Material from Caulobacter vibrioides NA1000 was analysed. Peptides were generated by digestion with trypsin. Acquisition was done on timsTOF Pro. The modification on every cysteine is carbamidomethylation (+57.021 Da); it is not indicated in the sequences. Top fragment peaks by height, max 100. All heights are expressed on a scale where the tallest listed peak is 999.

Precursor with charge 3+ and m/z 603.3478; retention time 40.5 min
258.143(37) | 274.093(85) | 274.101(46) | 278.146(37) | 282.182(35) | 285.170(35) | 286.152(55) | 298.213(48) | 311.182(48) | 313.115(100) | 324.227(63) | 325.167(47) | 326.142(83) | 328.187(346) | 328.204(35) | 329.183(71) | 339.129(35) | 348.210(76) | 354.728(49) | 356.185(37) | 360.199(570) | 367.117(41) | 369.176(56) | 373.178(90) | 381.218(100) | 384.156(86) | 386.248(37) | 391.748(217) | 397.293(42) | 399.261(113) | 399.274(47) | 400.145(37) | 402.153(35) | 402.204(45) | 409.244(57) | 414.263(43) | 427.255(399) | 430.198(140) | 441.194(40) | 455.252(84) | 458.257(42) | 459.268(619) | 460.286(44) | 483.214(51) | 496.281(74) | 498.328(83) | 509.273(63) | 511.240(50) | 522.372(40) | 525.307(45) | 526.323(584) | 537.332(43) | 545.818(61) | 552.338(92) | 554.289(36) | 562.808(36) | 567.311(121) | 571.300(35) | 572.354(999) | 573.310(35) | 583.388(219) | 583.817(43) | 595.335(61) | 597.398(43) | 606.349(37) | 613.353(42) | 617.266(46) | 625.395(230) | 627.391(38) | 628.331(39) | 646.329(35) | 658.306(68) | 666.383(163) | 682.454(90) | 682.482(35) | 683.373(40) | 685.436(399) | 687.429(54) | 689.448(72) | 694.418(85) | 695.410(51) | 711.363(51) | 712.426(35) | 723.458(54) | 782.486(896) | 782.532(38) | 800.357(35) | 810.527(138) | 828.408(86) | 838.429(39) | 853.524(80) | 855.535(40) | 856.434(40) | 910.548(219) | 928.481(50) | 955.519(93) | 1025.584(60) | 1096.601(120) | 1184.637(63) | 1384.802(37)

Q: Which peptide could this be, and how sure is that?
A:
1. VVEVVVSADGAPLLVGQR, 99%

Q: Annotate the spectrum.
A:
258.143 → VSA internal
274.101 → SAD internal
282.182 → APL internal
285.170 → y2-H2O
286.152 → y2-NH3
298.213 → VVV internal
324.227 → PLL internal
328.187 → b3
360.199 → y3
391.748 → y7(2+)
399.261 → a4
409.244 → b4-H2O
427.255 → b4
459.268 → y4
498.328 → a5
526.323 → b5
572.354 → y5
583.817 → y12-NH3(2+)
597.398 → a6
625.395 → b6
685.436 → y6
694.418 → b7-H2O
712.426 → b7
782.486 → y7
853.524 → y8
910.548 → y9
955.519 → b10
1025.584 → y10
1096.601 → y11